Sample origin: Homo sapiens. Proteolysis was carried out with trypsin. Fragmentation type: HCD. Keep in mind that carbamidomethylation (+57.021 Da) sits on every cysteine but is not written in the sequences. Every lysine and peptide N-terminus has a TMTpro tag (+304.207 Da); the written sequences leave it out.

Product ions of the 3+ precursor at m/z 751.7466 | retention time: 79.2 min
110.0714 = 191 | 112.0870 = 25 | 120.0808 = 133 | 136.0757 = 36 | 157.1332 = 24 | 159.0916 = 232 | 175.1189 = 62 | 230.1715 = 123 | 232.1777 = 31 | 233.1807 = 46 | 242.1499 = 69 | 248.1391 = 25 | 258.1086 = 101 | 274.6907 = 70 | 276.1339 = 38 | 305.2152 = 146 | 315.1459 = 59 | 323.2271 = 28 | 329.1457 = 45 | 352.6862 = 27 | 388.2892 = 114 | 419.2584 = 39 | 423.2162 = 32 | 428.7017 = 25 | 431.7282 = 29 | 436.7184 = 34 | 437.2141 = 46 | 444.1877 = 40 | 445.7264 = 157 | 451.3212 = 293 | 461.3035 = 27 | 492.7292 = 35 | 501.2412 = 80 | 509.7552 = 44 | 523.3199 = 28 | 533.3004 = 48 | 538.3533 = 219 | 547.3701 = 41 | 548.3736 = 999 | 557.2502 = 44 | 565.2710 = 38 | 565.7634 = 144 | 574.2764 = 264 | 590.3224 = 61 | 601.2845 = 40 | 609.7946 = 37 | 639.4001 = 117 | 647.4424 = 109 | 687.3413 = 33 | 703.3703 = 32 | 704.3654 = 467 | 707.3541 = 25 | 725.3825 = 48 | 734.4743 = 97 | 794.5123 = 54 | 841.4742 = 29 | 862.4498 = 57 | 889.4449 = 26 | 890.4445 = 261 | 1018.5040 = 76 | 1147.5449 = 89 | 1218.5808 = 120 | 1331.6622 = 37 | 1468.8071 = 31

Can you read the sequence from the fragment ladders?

A neutral mass of 2252.218 Da follows from the precursor at m/z 751.7466 with charge 3+.

Beginning at water plus a proton (19.018), read the y ions from the C-terminus:
y1 451.3212: +432.3034 = K(+304.21)
y2 548.3736: +97.0524 = P
y3 647.4424: +99.0688 = V
y4 794.5123: +147.0699 = F
The whole peptide (MH+) lies 1458.71 above the last y ion, matching a gap that this step does not resolve

b series, N-terminal residue first, counted from a proton (1.007):
b1 419.2584: +418.2511 = N with the terminal +304.21
b2 533.3004: +114.0420 = N
b3 590.3224: +57.0220 = G
b4 704.3654: +114.0430 = N
b5 890.4445: +186.0791 = W
b6 1018.5040: +128.0595 = Q
b7 1147.5449: +129.0409 = E
b8 1218.5808: +71.0359 = A
b9 1331.6622: +113.0814 = L/I

Across the two ladders, b 1331.6622 to the complement of y 794.5123: 128.06 = Q

Match: NNGNWQEALQFVPK, calculated mass 2252.220 Da. These steps cannot tell L from I.

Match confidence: very high, 99%
Explained peaks: 451.3212 y(1), 548.3736 y(2), 274.6907 y(2)²⁺, 647.4424 y(3), 794.5123 y(4), 419.2584 b(1), 533.3004 b(2), 590.3224 b(3), 704.3654 b(4), 890.4445 b(5), 1018.5040 b(6), 1147.5449 b(7), 1218.5808 b(8), 1331.6622 b(9), 687.3413 b(4)-NH3, 862.4498 a(5), 242.1499 int. LQ, 248.1391 int. QF-CO, 258.1086 int. QE, 276.1339 int. QF, 315.1459 int. WQ, 329.1457 int. QEA, 444.1877 int. WQE, 120.0808 F immonium, 159.0916 W immonium, 305.2152 tag ion